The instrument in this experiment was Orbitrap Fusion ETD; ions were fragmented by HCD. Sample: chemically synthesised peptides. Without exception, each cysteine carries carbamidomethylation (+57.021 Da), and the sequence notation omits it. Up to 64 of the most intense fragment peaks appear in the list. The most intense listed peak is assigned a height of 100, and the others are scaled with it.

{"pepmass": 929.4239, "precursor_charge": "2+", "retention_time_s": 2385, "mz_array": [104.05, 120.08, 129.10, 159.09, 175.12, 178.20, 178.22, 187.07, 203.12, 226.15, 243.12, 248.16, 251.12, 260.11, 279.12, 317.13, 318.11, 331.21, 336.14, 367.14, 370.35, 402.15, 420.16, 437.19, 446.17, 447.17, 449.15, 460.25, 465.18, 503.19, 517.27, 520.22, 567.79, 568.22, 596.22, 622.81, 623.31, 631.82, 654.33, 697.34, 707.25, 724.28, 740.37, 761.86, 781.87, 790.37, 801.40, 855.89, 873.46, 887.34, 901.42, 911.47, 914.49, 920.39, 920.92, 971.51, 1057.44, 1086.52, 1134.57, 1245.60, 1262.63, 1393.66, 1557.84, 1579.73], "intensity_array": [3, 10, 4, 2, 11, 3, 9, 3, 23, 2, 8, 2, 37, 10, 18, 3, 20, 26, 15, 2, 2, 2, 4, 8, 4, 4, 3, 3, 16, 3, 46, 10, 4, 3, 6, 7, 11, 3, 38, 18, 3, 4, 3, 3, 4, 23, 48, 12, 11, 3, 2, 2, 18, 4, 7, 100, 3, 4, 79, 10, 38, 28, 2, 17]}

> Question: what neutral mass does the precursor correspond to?
1856.833 Da [(m/z − 1.00728) × 2].

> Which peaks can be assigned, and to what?
y1 175.12; y3 331.21; y4 460.25; y5 517.27; y6 654.33; y7 801.40; y8 914.49; y9 971.51; y10 1134.57; y10^2 567.79; y11 1262.63; y11^2 631.82; y12 1393.66; y12^2 697.34; y13^2 761.86; y14 1579.73; y14^2 790.37; y15^2 855.89; b2 279.12; b3 336.14; b4 465.18; b5 596.22; b6 724.28; b7 887.34; b9 1057.44; y11-NH3 1245.60; y11-H2O^2 622.81; y11-NH3^2 623.31; y14-NH3^2 781.87; b4-H2O 447.17; b6-NH3 707.25; a2 251.12; a4 437.19; a5 568.22; precursor-NH3^2 920.92; internal GE 187.07; internal MQ 260.11; internal MGE 318.11; internal GEMQ 446.17; internal MGEM 449.15; imm. M 104.05; imm. F 120.08

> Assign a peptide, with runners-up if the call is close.
1. FMGEMQYGLFHGEGVR, probability 0.99

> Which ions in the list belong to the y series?
y1, y3, y4, y5, y6, y7, y8, y9, y10, y11, y12, y13, y14 and y15.